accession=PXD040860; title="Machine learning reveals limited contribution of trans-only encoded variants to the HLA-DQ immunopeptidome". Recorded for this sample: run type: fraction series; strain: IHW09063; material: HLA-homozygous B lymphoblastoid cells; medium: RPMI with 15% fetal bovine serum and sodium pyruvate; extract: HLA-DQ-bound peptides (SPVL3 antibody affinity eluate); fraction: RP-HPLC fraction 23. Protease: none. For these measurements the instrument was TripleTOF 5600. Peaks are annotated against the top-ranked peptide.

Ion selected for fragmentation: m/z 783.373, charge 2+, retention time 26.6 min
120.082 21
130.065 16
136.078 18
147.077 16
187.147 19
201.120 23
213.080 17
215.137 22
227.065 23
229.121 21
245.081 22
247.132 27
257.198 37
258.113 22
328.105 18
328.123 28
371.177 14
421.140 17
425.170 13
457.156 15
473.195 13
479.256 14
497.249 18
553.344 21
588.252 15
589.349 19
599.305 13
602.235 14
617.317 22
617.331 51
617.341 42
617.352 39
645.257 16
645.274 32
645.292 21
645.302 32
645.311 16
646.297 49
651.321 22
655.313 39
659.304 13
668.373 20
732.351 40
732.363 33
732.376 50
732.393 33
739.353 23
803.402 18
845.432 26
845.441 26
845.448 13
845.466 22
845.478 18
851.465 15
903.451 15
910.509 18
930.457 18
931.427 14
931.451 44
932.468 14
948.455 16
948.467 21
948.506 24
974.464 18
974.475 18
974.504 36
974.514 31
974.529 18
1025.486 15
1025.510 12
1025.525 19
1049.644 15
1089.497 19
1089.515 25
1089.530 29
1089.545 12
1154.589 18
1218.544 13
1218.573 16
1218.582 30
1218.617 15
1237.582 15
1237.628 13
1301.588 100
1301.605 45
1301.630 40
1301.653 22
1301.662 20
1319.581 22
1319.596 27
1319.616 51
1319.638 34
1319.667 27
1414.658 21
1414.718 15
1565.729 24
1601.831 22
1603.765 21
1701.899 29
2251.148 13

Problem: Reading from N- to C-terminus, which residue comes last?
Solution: Aspartate [D].

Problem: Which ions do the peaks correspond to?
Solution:
ion	m/z
y2	247.132
b5	617.331
b6	732.363
b7	845.441
b8	974.475
b9	1089.515
b10	1218.544
b11	1319.596
y2-H2O	229.121
b5-H2O	599.305
b9-CH4SO	1025.510
b11-H2O	1301.588
b11-H2O^2+	651.321
b12-H2O	1414.658
p	1565.729

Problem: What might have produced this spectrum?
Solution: KM[Oxidation]DLIDLEDETID - 0.99

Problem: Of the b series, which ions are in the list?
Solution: b5, b6, b7, b8, b9, b10 and b11.

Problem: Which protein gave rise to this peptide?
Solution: Transitional endoplasmic reticulum ATPase (VCP, P55072), residues 426 to 438.